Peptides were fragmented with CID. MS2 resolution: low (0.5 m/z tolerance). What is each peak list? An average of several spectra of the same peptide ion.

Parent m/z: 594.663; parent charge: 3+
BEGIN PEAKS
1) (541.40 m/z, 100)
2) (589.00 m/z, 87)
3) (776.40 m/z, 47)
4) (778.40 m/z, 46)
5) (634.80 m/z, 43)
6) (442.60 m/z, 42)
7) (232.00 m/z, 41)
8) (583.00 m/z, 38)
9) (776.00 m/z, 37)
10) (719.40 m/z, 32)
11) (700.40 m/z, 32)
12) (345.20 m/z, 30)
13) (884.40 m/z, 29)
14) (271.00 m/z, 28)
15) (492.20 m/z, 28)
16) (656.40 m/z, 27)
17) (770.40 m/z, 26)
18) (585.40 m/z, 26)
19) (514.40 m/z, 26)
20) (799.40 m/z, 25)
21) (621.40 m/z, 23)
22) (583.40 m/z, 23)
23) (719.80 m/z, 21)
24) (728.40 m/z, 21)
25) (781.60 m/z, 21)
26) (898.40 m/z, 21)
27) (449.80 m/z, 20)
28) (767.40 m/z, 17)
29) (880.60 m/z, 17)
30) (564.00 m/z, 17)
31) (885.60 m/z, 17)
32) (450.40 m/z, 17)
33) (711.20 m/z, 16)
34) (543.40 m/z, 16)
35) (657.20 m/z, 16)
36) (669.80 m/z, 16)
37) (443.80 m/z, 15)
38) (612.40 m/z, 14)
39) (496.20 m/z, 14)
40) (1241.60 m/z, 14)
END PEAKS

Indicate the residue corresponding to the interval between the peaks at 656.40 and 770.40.
With a residue mass of 114.04, asparagine (N) matches the gap of 114.00.

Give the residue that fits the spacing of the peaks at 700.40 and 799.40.
The residue matching the gap of 99.00 is valine (V), residue mass 99.07.

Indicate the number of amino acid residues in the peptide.
It contains 17 residues.

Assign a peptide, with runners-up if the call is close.
LITSVADVVNNDPVIGR
Probability: 0.99

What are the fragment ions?
y2 232.00, y3 345.20, y8++ 442.60, b9++ 449.80, y9++ 492.20, b5-H2O 496.20, b5 514.40, y5 541.40, b11++ 564.00, b6 585.40, precursor-H2O+++ 589.00, b12-H2O++ 612.40, b12++ 621.40, y12++ 634.80, y6 656.40, b13++ 669.80, b7 700.40, b14++ 719.40, b15-H2O++ or b15-NH3++ 767.40, y7 770.40, b15++ 776.40, y15++ 778.40, b8 799.40, y8 884.40, y8 isotope 885.60, b9 898.40, b12 1241.60

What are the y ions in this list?
y2, y3, y5, y6, y7, y8, y9, y12 and y15.

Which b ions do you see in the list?
b5, b6, b7, b8, b9, b11, b12, b13, b14 and b15.

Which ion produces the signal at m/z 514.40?
That's b5 at m/z 514.40, in other words the first 5 residues (LITSV), charge 1+.